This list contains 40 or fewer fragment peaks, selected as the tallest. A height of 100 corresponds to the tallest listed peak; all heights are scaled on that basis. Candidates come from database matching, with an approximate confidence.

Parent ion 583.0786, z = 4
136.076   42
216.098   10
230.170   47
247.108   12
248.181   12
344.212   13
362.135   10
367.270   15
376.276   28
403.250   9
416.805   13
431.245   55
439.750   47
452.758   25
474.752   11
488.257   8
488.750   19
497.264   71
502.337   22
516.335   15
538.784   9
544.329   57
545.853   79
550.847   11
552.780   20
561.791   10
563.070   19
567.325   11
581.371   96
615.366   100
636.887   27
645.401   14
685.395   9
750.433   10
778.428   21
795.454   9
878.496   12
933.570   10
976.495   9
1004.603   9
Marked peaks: y1+ +K(+229.16) (376.276), y2++ +K(+229.16) (367.270), y3++ +V (416.805), y5++ +GN (502.337), y6++ +S (545.853), y7++ +A (581.371), y8++ +Q (645.401), b1+ +(+229.16)-N (344.212), b2+ +S (431.245), b3+ +I (544.329), b4+ +A (615.366), b5+ +Y (778.428), y8-NH3++ (636.887), b7-CH4SO+ (976.495), a2+ (403.250), a3+ (516.335), a5+ (750.433), internal ASG (216.098), Imm-Y (136.076), intact tag (230.170)
Top candidate: (+229.16)-NSIAYM(+15.99)DQASGNVK(+229.16)K(+229.16) (prob. 90%)
Modified residues: a TMT 6/10/11-plex tag on the N-terminus, oxidation on M6, a TMT 6/10/11-plex tag on K14 and a TMT 6/10/11-plex tag on K15 | Error: +5.9 ppm | Bond coverage: 12 of 14 | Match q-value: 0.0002

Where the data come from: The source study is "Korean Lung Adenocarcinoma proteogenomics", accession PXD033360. The sample material stems from Homo sapiens. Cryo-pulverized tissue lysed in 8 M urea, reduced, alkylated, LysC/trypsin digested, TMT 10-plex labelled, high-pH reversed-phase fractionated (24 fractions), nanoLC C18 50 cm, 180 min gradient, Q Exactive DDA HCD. Sample conditions: material: lung tissue; clinical group: never-smoker lung adenocarcinoma without EGFR or ALK alteration; extract: tryptic peptides, high-pH reversed-phase fraction, global proteome; fraction: 10. The peptides come from proteins digested with trypsin. Acquired on Q Exactive with HCD.